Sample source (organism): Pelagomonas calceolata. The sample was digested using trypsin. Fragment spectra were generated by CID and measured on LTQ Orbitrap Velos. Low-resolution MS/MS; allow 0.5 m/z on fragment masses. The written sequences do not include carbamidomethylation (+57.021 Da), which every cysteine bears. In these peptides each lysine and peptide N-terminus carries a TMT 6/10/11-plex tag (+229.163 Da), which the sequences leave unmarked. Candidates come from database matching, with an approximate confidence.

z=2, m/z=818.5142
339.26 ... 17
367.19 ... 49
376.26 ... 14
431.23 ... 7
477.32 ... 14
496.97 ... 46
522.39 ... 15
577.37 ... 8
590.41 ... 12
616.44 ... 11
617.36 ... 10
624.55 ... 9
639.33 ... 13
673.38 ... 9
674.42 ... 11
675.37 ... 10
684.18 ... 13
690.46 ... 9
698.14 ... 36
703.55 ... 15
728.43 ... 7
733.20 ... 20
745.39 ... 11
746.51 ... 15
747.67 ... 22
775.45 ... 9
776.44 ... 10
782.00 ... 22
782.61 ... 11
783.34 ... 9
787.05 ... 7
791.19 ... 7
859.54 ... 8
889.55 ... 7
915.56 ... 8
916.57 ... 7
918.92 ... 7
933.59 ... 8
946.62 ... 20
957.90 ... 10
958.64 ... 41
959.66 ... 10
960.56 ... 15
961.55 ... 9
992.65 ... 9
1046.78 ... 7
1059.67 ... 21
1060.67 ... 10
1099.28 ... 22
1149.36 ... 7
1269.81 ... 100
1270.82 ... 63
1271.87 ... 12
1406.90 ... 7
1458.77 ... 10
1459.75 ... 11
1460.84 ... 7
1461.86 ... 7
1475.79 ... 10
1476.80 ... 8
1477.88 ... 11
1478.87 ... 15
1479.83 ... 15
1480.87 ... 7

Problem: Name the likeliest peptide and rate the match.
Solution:
1) HPIINELLTK (confidence 99%)

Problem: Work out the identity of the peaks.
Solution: y9 = 1269.81, y9+i = 1270.82, b1 = 367.19, y7 = 1059.67, y6 = 946.62, a1 = 339.26, y4 = 703.55, y1 = 376.26, y2 = 477.32, y3 = 590.41, y7+i = 1060.67, b4 = 690.46, b6-H2O = 915.56, b6 = 933.59, b3 = 577.37, b7 = 1046.78

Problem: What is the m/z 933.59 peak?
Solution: That's b6 at m/z 933.59, in other words the first 6 residues (HPIINE), charge 1+.

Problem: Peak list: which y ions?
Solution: y1, y2, y3, y4, y6, y7 and y9.

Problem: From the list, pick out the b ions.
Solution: b1, b3, b4, b6 and b7.